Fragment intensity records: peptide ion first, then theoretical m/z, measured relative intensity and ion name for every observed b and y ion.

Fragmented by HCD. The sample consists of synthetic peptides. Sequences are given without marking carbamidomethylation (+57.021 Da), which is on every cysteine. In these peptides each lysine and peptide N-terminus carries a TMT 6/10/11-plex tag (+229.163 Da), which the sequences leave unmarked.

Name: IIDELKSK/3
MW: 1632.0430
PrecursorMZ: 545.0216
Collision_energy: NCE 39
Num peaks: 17
343.254 53 b1
376.276 17 y1
410.786 12 y3^2+
456.338 18 b2
463.308 33 y2
467.328 40 y4^2+
531.850 100 y5^2+
571.365 68 b3
585.879 14 b6^2+
589.363 35 y6^2+
629.395 7 b7^2+
645.905 70 y7^2+
700.408 20 b4
813.492 7 b5
820.566 5 y3
933.650 2 y4
1177.719 2 y6

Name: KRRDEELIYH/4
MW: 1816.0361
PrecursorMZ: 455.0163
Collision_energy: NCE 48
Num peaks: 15
156.077 100 y1
294.218 4 b1^2+
300.548 4 b3^3+
319.140 5 y2
338.891 6 b4^3+
372.268 3 b2^2+
381.905 7 b5^3+
424.919 14 b6^3+
450.319 3 b3^2+
462.614 3 b7^3+
507.832 3 b4^2+
545.308 2 y4
572.354 3 b5^2+
587.428 2 b1
636.875 8 b6^2+

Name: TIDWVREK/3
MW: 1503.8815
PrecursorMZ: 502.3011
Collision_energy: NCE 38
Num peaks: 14
331.218 11 b1
376.276 24 y1
380.748 2 y4^2+
444.302 6 b2
473.787 100 y5^2+
500.793 5 b6^2+
505.318 23 y2
531.301 3 y6^2+
559.329 78 b3
565.314 3 b7^2+
587.843 6 y7^2+
661.419 1 y3
745.408 16 b4
844.477 4 b5